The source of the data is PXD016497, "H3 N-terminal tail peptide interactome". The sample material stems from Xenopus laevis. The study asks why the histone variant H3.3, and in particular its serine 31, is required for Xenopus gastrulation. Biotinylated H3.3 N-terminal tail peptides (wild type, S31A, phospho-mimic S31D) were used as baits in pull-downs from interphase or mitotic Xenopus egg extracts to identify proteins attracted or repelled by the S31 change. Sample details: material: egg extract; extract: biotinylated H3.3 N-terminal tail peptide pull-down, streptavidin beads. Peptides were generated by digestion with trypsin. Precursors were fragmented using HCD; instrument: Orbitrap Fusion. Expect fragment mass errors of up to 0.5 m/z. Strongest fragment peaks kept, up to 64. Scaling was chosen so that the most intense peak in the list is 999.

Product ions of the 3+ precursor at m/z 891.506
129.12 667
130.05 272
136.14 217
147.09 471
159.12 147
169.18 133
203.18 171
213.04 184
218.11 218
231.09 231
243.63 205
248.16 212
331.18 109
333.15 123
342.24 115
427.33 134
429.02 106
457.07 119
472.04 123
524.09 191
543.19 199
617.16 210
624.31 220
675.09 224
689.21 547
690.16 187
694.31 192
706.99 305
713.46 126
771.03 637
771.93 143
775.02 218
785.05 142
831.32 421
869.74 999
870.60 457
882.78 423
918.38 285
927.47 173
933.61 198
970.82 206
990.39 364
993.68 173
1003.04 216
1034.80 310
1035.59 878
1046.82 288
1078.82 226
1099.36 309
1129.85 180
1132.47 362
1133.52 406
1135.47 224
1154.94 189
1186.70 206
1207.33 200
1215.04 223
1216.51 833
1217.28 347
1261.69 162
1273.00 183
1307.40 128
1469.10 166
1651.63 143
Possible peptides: {"KISFKPLREALQEPDILITDFAK": "99%"}
Modified residues: none | Calculated monoisotopic mass: 2671.4949 Da | Explained intensity: 37% | Bond coverage: 13 of 22 | Residues the ladder does not order: S3-F4, P6-Q12, D15-I16, T19-D20
Labelled peaks:
ion	m/z
y1-H2O	129.12
y1	147.09
y2	218.11
y6	694.31
b13^2	771.03
b16^2	933.61
b17^2	990.39
y18^2	1034.80
y9	1035.59
b18^2	1046.82
y19^2	1099.36
y10	1132.47
b20^2	1154.94
y21-H2O^2	1207.33
y21^2	1216.51
y11	1261.69
y22^2	1273.00